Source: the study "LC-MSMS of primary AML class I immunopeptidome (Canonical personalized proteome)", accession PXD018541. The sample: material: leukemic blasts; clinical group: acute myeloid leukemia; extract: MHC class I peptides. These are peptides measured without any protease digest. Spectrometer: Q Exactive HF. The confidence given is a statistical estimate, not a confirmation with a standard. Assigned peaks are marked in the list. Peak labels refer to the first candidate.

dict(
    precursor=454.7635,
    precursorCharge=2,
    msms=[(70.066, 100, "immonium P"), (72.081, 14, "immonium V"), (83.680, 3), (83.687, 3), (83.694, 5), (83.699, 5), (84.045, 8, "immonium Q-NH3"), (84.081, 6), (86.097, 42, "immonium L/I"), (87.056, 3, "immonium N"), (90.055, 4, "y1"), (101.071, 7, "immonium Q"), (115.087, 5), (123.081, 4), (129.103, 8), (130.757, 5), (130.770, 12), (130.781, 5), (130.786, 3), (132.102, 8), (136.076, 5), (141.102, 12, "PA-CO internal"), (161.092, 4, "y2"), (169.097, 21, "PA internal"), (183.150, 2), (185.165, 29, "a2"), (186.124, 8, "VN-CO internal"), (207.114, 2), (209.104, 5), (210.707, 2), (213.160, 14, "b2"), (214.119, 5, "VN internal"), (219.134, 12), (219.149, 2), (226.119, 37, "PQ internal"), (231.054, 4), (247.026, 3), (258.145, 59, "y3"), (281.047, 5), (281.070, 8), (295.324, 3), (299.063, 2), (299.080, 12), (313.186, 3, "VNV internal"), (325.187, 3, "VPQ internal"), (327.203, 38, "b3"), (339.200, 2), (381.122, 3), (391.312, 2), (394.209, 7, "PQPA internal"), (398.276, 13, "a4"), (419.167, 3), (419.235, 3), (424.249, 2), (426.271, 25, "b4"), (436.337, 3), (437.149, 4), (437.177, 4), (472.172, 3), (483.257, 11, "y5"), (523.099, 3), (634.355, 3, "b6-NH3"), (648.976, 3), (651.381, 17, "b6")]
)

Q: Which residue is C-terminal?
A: Alanine [A].

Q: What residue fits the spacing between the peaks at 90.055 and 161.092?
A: Between the peaks lies a gap of 71.037, matching alanine (A), for which the residue mass is 71.037.

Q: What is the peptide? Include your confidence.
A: IVNVPQPAA [confident, 99%]

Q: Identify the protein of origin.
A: Transcriptional activator Myb (MYB, P10242), residues 269 to 277.